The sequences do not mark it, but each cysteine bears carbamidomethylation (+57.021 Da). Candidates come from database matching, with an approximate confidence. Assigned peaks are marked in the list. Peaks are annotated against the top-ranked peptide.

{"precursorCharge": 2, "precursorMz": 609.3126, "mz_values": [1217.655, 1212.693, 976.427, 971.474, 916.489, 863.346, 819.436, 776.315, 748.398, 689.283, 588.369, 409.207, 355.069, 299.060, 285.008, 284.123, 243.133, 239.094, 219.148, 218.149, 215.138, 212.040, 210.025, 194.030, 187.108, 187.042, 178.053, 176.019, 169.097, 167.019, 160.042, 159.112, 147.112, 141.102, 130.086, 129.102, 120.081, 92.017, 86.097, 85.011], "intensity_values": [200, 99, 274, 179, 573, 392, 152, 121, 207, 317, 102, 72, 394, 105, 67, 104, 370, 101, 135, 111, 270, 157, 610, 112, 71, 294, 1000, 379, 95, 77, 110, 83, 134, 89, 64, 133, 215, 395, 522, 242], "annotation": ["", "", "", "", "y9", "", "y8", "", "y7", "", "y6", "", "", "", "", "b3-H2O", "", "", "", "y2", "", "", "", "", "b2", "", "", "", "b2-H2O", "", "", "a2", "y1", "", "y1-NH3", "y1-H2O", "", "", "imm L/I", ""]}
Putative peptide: VSDPACGSIIAK - very high
PTMs: only the fixed ones
Molecular formula: C51H88N14O18S
Monoisotopic mass: 1216.6122 Da
Precursor error: -1.3 ppm
Explained intensity: 26%
From protein: Deoxyribonuclease-1-like 2 (DNASE1L2, Q92874)
Species: Homo sapiens
Precursor neutral mass: 1216.611 Da
Residues whose order the peaks leave open: V1-S2, G7-I10

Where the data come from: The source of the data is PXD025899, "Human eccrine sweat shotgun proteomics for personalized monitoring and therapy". Sample organism: Homo sapiens. Recorded for this sample: material: eccrine sweat; clinical group: healthy. The protein sample was treated with trypsin for digestion. Acquisition instrument: Q Exactive Plus. Processing: isotope clusters collapsed and converted to charge 1; other peaks left as measured.